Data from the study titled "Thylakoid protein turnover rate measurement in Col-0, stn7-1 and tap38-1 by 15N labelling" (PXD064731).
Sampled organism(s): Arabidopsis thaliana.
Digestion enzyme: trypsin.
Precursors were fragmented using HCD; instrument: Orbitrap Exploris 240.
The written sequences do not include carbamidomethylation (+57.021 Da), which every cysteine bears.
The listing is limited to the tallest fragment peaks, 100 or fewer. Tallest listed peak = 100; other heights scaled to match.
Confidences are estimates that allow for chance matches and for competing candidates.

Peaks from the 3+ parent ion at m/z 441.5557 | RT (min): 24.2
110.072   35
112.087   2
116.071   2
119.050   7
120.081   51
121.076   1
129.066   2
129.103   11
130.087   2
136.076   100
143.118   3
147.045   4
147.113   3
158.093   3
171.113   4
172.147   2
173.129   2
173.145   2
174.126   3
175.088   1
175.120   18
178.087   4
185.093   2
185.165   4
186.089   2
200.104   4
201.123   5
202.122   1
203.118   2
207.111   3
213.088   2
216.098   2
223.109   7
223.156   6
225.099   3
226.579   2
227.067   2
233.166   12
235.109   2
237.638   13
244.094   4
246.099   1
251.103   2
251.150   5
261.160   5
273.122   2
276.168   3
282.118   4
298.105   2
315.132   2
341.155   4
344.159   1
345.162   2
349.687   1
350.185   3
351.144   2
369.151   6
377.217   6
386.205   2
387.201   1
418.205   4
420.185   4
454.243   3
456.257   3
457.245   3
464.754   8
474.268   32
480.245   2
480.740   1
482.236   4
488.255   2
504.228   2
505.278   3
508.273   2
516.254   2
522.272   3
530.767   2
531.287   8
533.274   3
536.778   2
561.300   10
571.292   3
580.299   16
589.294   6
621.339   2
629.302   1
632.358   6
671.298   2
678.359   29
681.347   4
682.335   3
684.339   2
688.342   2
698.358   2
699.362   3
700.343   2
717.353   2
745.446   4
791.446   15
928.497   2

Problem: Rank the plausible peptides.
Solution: YSGSHIFLNER, probability 99%

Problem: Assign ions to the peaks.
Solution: [(175.120, "y(1)"), (418.205, "y(3)"), (531.287, "y(4)"), (678.359, "y(5)"), (791.446, "y(6)"), (928.497, "y(7)"), (464.754, "y(7)++"), (508.273, "y(8)++"), (536.778, "y(9)++"), (580.299, "y(10)++"), (387.201, "y(10)+++"), (251.103, "b(2)"), (158.093, "y(1)-NH3"), (571.292, "y(10)-H2O++"), (223.109, "a(2)"), (216.098, "int. NE-CO"), (223.156, "int. HI-CO"), (225.099, "int. SH"), (233.166, "int. IF-CO"), (244.094, "int. NE"), (251.150, "int. HI"), (261.160, "int. IF"), (282.118, "int. GSH"), (369.151, "int. SGSH"), (110.072, "Imm-H"), (112.087, "Imm-R-NH3"), (120.081, "Imm-F"), (136.076, "Imm-Y")]